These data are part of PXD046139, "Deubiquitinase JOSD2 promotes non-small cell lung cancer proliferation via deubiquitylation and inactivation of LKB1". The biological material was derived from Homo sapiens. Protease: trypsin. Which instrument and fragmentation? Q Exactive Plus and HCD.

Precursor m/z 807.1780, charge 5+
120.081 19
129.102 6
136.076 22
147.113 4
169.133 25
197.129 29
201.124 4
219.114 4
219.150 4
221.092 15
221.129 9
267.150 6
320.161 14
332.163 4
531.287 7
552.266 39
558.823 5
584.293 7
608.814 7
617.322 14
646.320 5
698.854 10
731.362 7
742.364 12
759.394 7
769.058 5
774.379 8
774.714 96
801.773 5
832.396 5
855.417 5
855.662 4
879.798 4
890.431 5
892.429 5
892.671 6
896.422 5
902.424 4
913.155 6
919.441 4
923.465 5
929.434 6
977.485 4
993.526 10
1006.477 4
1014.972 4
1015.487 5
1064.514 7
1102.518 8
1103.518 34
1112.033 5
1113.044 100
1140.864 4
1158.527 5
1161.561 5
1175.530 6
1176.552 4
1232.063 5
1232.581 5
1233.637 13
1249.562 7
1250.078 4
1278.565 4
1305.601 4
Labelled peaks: 584.293 = y5 | 731.362 = y6 | 832.396 = y7 | 919.441 = y8 | 1006.477 = y9 | 1103.518 = y10 | 552.266 = y10++ | 608.814 = y11++ | 221.092 = b2 | 320.161 = b3 | 902.424 = y8-NH3 | 1158.527 = b19-NH3++ | 1278.565 = b22-H2O++ | 120.081 = immonium F | 136.076 = immonium Y
Assignment: YGVFFDDDYDYLQHLKEPSGPSELIPSSTFSAHNR
Confidence: high, 90%
Chemical formula: C183H259N45O59
Theoretical neutral mass: 4030.8650 Da
Intensity explained: 27%
Protein: Protein LTV1 homolog (LTV1, Q96GA3)
Location: 58-92
Taxon: Homo sapiens
Precursor neutral mass: 4030.854 Da
Residues the ladder does not order: Y1-G2, F4-L24, S31-R35